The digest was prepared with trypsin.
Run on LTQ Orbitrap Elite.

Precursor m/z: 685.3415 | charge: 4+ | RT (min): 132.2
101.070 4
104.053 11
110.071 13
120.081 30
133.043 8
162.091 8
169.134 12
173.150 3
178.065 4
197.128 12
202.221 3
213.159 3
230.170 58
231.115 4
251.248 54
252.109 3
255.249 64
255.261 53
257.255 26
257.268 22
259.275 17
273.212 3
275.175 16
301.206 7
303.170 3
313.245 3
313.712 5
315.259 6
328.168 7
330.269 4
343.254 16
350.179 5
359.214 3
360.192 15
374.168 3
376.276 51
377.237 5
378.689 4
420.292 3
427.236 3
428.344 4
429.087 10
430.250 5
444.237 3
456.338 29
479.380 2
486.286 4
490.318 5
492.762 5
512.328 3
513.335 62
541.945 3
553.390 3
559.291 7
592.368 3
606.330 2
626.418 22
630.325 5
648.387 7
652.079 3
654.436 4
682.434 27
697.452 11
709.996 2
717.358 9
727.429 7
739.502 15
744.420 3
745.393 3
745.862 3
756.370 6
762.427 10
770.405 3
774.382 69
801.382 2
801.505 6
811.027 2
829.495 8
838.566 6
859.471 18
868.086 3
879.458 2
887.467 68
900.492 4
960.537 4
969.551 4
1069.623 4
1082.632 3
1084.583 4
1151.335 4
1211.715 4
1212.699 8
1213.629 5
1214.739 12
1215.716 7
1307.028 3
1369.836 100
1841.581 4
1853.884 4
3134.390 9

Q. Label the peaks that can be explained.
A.
Q immonium	101.070
M immonium	104.053
H immonium	110.071
F immonium	120.081
C(cam) immonium	133.043
tag ion	230.170
a1	315.259
b1	343.254
y1	376.276
a2	428.344
b2	456.338
y3	490.318
b3	553.390
y5	648.387
a4	654.436
b4	682.434
y12^2	717.358
y6-H2O	744.420
y13^2	745.862
y6	762.427
y14-NH3^2	801.382
a5	801.505
b5	829.495
b6	960.537

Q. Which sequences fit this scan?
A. [+229.1629]-IIPEFMC[+57.0215]QGGDFTNHNGTGGK[+229.1629], probability 0.99

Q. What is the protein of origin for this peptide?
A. Peptidyl-prolyl cis-trans isomerase (A0A3Q2CMC8), residues 56 to 76 (other genes whose proteins hold it: 1).

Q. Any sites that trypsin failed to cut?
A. No site was missed.